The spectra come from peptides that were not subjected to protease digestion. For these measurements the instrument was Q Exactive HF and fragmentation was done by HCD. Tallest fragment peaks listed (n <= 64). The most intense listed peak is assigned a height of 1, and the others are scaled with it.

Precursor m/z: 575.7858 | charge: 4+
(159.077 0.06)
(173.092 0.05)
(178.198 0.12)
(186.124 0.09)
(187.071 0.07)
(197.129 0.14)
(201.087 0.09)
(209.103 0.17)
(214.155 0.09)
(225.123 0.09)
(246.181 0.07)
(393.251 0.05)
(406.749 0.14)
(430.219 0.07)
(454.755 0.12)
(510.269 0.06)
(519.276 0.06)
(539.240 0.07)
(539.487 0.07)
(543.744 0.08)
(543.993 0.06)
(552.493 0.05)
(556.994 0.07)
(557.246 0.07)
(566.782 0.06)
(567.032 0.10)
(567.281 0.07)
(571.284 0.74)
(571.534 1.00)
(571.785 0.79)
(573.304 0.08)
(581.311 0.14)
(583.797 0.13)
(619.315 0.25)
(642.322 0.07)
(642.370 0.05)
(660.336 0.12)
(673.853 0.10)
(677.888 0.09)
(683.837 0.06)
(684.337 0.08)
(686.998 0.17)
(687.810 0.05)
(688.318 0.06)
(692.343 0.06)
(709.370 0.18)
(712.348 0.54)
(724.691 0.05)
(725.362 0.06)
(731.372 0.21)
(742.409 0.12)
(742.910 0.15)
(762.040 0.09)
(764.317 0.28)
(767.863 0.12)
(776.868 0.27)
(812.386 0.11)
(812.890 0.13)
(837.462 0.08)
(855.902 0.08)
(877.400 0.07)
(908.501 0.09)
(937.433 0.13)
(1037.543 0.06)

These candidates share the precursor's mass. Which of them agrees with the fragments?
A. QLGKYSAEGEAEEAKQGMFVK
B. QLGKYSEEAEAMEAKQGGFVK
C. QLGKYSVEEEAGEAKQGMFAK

Answer: A (QLGKYSAEGEAEEAKQGMFVK).

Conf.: 0.99
Peaks accounted for: y2 246.181, y3 393.251, y3(2+) 197.129, y5 581.311, y6 709.370, y7 837.462, y8 908.501, y8(2+) 454.755, y9 1037.543, y9(2+) 519.276, y10(2+) 583.797, y11(2+) 619.315, y12(2+) 683.837, y13(2+) 712.348, y14(2+) 776.868, y15(2+) 812.386, y16(2+) 855.902, y17(2+) 937.433, y19(3+) 686.998, y20(3+) 724.691, y6-NH3 692.343, y9-H2O(2+) 510.269, y14-H2O(2+) 767.863, b2-NH3 225.123, b5-NH3 573.304, b6-NH3 660.336, b7-NH3 731.372, b8-H2O(2+) 430.219, b13-H2O(2+) 687.810, a2 214.155, precursor-H2O(4+) 571.284, precursor-NH3(4+) 571.534, SA internal 159.077, AE-CO internal 173.092, GK internal 186.124, EG internal 187.071, AE internal 201.087, precursor-NH3(4+)+i 571.785, y12(2+)+i 684.337, b13-H2O(2+)+i 688.318, y15(2+)+i 812.890